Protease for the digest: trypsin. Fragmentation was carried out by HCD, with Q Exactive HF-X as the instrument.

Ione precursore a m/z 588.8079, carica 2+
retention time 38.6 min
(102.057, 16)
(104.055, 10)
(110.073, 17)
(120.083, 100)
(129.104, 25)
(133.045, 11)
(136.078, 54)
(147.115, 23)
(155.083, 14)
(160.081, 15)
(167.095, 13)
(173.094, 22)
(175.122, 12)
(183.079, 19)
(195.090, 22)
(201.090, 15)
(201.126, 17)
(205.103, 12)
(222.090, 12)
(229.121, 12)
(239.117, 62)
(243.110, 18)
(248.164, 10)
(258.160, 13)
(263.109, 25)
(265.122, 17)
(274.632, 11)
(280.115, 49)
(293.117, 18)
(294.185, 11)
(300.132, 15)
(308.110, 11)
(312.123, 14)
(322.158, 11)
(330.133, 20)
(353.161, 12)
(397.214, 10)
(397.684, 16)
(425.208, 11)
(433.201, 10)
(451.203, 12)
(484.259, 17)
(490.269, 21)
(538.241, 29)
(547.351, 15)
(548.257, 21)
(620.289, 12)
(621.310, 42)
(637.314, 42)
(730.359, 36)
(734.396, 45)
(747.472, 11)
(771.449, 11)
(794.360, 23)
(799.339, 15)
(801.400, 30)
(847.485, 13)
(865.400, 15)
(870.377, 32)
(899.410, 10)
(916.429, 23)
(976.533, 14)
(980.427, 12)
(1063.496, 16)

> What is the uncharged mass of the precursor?
Multiplying (m/z − 1.00728) by 2 gives a neutral mass of 1175.601 Da.

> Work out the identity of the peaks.
147.115 (y1 +K) | 490.269 (y5) | 621.310 (y6 +M) | 734.396 (y7 +I) | 847.485 (y8 +I) | 976.533 (y9 +E) | 201.090 (b2 +EA) | 330.133 (b3 +E) | 129.104 (y1-H2O) | 183.079 (b2-H2O) | 312.123 (b3-H2O) | 425.208 (b4-H2O) | 102.057 (a1) | 173.094 (a2) | 104.055 (imm(M))

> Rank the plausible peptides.
EAEIIMSAGQK
Reliability: near certain

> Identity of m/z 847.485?
You are looking at y8 at m/z 847.485, which corresponds to the last 8 residues (IIMSAGQK), charge 1+.

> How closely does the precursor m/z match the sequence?
Compared with the calculated m/z (588.8001), the error amounts to +13.3 ppm.

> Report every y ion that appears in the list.
y1, y5, y6, y7, y8 and y9.

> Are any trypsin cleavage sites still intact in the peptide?
None were missed.